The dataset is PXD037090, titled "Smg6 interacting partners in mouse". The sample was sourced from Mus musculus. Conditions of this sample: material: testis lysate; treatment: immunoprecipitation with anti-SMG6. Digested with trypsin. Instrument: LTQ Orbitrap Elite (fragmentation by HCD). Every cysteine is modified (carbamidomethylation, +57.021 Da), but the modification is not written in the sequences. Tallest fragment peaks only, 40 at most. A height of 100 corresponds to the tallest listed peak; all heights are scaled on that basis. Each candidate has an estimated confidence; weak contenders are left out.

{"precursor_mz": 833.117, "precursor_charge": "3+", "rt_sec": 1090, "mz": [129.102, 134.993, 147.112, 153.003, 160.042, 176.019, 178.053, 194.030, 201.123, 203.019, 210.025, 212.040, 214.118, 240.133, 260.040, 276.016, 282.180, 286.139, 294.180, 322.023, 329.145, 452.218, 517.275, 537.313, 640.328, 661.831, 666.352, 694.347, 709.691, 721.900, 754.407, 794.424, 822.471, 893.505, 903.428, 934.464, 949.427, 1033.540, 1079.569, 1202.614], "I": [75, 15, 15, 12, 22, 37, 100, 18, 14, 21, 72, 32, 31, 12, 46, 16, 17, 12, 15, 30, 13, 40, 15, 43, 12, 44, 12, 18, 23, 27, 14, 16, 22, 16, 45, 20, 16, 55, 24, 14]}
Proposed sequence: VNLSPVTPAKDASLAPAAQEPPAPR (toss-up)
Neutral mass: 2496.329 Da
Fragment matches:
y5 537.313
y6 666.352
y10 1033.540
y10^2 517.275
b2 214.118